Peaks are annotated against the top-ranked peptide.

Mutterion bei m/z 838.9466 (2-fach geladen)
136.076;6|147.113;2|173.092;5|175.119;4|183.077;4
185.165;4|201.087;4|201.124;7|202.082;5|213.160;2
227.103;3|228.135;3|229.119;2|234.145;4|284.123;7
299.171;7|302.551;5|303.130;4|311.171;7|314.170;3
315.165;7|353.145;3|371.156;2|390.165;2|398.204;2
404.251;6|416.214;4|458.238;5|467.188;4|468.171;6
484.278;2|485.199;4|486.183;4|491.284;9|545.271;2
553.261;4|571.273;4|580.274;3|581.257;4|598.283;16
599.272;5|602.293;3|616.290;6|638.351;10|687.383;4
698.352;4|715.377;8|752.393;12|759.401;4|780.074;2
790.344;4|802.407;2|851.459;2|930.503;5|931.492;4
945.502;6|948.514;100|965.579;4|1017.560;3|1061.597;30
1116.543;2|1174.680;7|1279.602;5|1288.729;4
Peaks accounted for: 147.113 [y1], 173.092 [a2], 183.077 [b2-18], 201.087 [b2], 201.124 [internal-LS], 202.082 [internal-SN], 228.135 [internal-NL], 234.145 [y2], 284.123 [b3-18], 303.130 [internal-TSN], 311.171 [internal-PVN], 315.165 [internal-SNL], 371.156 [b4-18], 404.251 [y4], 416.214 [internal-TSNL], 458.238 [internal-PVNF], 485.199 [b5-18], 486.183 [b5-17], 491.284 [y5], 545.271 [internal-PVNFS], 598.283 [b6-18], 599.272 [b6-17], 602.293 [internal-PVNFSG], 616.290 [b6], 638.351 [y6], 752.393 [y7], 851.459 [y8], 930.503 [y9-18], 931.492 [y9-17], 948.514 [y9], 1061.597 [y10], 1174.680 [y11], 1288.729 [y12]
Top candidate: EATSNLLPVNFSGLSK
Match confidence: high, 99%
PTMs: none
Molecular formula: C74H121N19O25
Calculated monoisotopic mass: 1675.8781 Da
Source protein: Pyruvate kinase (KK1_029328, A0A151S2F3)
Location: 112-127

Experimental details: Sampled organism(s): Cajanus cajan. Conditions of this sample: material: leaf. The proteins underwent trypsin digestion. Measured on Q Exactive HF.